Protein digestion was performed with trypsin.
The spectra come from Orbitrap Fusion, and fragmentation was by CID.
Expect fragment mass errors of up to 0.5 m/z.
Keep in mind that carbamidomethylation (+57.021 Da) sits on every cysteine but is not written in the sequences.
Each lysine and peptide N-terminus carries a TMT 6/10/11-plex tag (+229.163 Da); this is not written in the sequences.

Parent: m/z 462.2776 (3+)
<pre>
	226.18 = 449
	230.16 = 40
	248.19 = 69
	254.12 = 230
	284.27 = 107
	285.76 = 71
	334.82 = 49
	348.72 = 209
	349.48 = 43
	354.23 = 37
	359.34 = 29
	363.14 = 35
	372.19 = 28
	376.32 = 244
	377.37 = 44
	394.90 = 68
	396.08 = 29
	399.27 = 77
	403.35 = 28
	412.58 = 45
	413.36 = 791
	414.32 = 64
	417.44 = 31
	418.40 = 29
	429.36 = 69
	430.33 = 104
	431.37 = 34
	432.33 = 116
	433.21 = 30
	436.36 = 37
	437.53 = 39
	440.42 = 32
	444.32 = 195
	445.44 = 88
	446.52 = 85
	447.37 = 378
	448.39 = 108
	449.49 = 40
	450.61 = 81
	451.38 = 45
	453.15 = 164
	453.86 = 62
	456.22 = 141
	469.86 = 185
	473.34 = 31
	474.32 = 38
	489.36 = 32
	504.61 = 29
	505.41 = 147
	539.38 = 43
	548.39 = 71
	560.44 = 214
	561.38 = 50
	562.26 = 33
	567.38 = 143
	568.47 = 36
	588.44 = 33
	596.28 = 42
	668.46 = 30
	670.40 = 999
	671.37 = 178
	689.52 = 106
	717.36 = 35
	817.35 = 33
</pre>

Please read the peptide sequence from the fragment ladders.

The precursor m/z of 462.2776 at charge 3+ translates to a neutral mass of 1383.811 Da.

y ions, from the C-terminus, starting at water plus a proton (19.018):
y1 376.32: +357.30 = K(+229.16)
y2 447.37: +71.05 = A
y3 560.44: +113.07 = L/I
y4 689.52: +129.08 = E
Subtracting the last y ion from MH+: 695.30 = an unread stretch

The b ions, taken from the N-terminus, build up from a proton (1.007):
b2 430.33: +429.32 = a gap that may be A + E, or L/I + S, or T + V, after taking off the terminal +229.16 (this step gives no order)
b3 567.38: +137.05 = H

Given the precursor mass, the b ion at 567.38 and the y ion at 689.52 break bonds that are 128.93 apart: E

Putting the steps together: {429.32}HEELAK. This is not a full sequence. Mass does not tell L from I, so L stands for either.

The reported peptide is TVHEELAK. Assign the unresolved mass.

Gap 429.32 -> [TMT6plex]-TV (429.279)
Whole peptide: calculated 1383.813 Da, measured 1383.811.

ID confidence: confident, 99%
What each peak is:
413.36 b5^2+
447.37 y2
376.32 y1
560.44 y3
348.72 b4^2+
505.41 b7^2+
567.38 b3
448.39 y2 iso1
284.27 b3^2+
689.52 y4
430.33 b2
429.36 y2-H2O
561.38 y3 iso1
377.37 y1 iso1
539.38 a3
568.47 b3 iso1
431.37 b2 iso1